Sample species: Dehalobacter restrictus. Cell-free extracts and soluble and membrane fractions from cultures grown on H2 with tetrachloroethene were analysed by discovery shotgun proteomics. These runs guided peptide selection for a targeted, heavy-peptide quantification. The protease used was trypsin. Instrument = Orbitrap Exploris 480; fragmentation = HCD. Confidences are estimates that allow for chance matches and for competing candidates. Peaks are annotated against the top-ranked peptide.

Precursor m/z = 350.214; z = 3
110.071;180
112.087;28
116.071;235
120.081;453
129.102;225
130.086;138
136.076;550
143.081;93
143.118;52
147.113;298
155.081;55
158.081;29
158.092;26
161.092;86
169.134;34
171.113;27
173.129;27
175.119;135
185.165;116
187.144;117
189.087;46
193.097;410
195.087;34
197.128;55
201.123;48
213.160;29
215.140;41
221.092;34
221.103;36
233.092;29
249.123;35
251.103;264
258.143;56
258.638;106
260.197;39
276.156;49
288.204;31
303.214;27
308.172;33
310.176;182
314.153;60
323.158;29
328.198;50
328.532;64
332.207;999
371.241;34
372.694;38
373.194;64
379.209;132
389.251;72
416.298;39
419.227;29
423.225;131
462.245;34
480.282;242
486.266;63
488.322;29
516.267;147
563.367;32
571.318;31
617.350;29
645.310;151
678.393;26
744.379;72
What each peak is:
147.113 y1 +K
303.214 y2 +R
416.298 y3 +I
563.367 y4 +F
678.393 y5 +D
371.241 b3 +RTI
486.266 b4 +D
129.102 y1-H2O
130.086 y1-NH3
112.087 imm R-NH3
120.081 imm F
Sequence: RTIDFIRK (prob. 0.99)
Molecular formula: C47H81N15O12
Order not fixed by the main ion series: R1-I3